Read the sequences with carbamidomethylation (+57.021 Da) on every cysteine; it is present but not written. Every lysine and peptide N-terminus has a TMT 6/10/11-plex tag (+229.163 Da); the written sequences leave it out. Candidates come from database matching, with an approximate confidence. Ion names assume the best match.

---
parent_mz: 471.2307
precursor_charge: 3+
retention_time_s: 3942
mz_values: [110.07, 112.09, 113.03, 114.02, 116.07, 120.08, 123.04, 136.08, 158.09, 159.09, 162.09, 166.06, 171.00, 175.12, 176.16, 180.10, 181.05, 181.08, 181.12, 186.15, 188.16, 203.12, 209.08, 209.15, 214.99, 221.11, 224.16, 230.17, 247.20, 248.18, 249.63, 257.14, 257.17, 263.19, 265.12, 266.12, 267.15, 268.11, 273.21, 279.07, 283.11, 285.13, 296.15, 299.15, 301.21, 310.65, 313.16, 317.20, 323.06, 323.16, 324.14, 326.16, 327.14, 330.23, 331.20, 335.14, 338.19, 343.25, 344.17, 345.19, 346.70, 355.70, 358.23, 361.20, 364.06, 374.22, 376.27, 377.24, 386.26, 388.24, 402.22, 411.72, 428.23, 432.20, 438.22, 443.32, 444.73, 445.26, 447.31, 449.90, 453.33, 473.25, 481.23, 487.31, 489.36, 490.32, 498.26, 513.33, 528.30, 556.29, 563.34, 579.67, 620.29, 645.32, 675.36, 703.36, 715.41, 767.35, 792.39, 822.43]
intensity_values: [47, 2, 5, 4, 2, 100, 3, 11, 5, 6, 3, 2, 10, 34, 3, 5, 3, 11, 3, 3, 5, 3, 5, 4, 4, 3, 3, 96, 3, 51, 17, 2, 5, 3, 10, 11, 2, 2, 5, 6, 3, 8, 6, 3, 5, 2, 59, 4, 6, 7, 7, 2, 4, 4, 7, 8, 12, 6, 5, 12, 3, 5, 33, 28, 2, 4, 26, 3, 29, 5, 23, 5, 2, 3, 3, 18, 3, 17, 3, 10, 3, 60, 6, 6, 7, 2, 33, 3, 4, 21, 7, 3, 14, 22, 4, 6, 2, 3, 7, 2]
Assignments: {"y1 +R": 175.12, "y2 +W": 361.20, "y3 +H": 498.26, "y3++": 249.63, "y4 +F": 645.32, "y4++": 323.16, "y5 +F": 792.39, "b1 +D": 345.19, "b2 +G": 402.22, "b3 +A": 473.25, "b4 +M[Oxidation]": 620.29, "b5 +F": 767.35, "y1-NH3": 158.09, "y2-NH3": 344.17, "y3-NH3": 481.23, "b4-CH4SO": 556.29, "b5-CH4SO": 703.36, "a1": 317.20, "a2": 374.22, "a3": 445.26, "precursor-CH4SO+++": 449.90, "FH-CO internal": 257.14, "FH internal": 285.13, "HW-CO internal": 296.15, "HW internal": 324.14, "FFH internal": 432.20, "imm H": 110.07, "imm R-NH3": 112.09, "imm F": 120.08, "imm W": 159.09, "whole tag": 230.17}
Proposed sequence: DGAM[Oxidation]FFHWR
Est. probability: 99%
PTMs: oxidation on M4 | Formula: C63[13C]4H91N16[15N]O15S | Precursor error: -0.2 ppm | Protein's organism: Mus musculus | Residues the ladder does not order: none

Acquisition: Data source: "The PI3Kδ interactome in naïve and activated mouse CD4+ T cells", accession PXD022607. The sample analysed here came from Mus musculus. Conditions of this sample: material: CD4+ T cell blasts; extract: streptavidin affinity purification; mixed: p110δ-AviTag vs control pull-down, unstimulated vs TCR-stimulated. Peptides were generated by digestion with trypsin. Fragmentation: HCD; instrument: Q Exactive Plus.